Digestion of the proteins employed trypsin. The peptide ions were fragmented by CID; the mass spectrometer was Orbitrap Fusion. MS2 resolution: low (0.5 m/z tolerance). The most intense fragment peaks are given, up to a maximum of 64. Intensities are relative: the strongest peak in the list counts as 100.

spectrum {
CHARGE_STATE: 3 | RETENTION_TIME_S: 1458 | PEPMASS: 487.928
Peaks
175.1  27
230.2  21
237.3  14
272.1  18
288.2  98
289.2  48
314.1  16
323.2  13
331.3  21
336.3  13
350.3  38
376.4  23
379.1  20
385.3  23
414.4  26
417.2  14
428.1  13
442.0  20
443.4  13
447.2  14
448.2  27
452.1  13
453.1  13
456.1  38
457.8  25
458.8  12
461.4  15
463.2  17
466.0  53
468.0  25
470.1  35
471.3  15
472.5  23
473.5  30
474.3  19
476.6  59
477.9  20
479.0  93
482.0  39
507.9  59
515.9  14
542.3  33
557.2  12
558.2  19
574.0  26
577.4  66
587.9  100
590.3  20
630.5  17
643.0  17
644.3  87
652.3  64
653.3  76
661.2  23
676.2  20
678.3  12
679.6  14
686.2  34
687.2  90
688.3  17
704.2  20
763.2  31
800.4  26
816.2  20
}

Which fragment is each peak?
175.1: y1 +R | 288.2: y2 +I | 448.2: y3 +C(+57.02) | 577.4: y4 +E | 676.2: y5 +V | 473.5: b2 +(+229.16)-SR | 237.3: b2²⁺ | 350.3: b4²⁺ +PE | 443.4: b6²⁺ +SV | 507.9: b7²⁺ +E | 587.9: b8²⁺ +C(+57.02) | 644.3: b9²⁺ +I | 542.3: a3 | 482.0: parent-H2O³⁺

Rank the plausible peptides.
(+229.16)-SRPESVEC(+57.02)IR
P(correct): 0.99
Runners-up: none

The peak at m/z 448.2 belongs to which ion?
For m/z 448.2, the assignment is y3: the last 3 residues (CIR), charge 1+.

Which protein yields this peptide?
Extracellular calcium-sensing receptor (CASR, P41180), residues 53 to 62.